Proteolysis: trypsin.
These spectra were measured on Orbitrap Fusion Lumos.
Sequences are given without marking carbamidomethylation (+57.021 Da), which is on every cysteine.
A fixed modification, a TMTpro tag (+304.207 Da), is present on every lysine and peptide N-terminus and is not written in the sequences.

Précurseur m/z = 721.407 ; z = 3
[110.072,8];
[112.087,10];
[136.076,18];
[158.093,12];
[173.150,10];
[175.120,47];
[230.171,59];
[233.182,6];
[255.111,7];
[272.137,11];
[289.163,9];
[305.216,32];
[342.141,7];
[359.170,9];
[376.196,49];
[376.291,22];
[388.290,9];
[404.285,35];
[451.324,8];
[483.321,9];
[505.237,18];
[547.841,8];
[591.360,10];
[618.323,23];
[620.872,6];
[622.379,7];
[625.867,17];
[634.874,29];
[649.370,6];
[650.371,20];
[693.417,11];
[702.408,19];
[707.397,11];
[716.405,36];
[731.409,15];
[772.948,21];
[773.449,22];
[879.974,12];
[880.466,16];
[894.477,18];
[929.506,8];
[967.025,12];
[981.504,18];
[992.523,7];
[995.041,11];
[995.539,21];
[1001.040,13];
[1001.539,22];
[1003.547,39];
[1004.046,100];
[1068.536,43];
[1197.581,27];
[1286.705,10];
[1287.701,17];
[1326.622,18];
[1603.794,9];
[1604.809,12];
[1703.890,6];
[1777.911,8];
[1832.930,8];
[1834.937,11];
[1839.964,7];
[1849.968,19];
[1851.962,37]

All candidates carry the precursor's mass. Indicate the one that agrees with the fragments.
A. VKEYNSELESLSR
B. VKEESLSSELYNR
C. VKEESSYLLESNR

C fits best.

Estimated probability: 0.99
Fragment annotation: y1 at 175.120; y2 at 289.163; y3 at 376.196; y4 at 505.237; y5 at 618.323; y6 at 731.409; y7 at 894.477; y8 at 981.504; y9 at 1068.536; y10 at 1197.581; y11 at 1326.622; y12²⁺ at 879.974; b1 at 404.285; b3²⁺ at 483.321; b4²⁺ at 547.841; b5²⁺ at 591.360; b6²⁺ at 634.874; b7²⁺ at 716.405; b8²⁺ at 772.948; y1-NH3 at 158.093; y2-NH3 at 272.137; y3-NH3 at 359.170; b6-H2O²⁺ at 625.867; b7-H2O²⁺ at 707.397; a1 at 376.291; imm(R-NH3) at 112.087; imm(Y) at 136.076; whole tag at 305.216; b8²⁺ iso1 at 773.449